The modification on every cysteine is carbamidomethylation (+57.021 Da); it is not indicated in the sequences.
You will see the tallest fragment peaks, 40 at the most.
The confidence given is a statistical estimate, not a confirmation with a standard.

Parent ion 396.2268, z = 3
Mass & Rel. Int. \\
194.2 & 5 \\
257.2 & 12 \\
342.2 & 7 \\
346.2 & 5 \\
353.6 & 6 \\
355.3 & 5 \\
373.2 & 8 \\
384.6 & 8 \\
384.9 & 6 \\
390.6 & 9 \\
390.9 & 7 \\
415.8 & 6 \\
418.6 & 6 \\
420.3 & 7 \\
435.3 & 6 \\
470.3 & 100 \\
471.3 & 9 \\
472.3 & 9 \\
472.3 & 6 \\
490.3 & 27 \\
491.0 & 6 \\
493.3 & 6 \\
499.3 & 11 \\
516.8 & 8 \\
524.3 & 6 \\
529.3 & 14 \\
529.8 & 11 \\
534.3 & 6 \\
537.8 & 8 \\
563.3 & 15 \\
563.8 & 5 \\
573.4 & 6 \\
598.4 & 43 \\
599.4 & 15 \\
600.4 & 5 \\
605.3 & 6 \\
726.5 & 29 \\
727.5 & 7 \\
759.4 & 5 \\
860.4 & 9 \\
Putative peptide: ESMIKKPRPT [0.90]
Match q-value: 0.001
Source protein: Pyruvate kinase PKM (PKM, P14618)
Location: 332-341
Cleavage: one end was not made by the enzyme
Ions assigned: 373.2 (y3), 390.6 (parent-H2O^3), 420.3 (y7^2), 470.3 (y4), 471.3 (y4 M+1), 529.3 (y9^2), 534.3 (b9^2), 598.4 (y5), 599.4 (y5 M+1), 726.5 (y6), 727.5 (y6 M+1)

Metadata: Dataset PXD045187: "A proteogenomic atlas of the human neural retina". Biological source: Homo sapiens. The peptides result from digestion with chymotrypsin. MS/MS acquired on timsTOF Pro 2. Fragment tolerance: 0.5 m/z.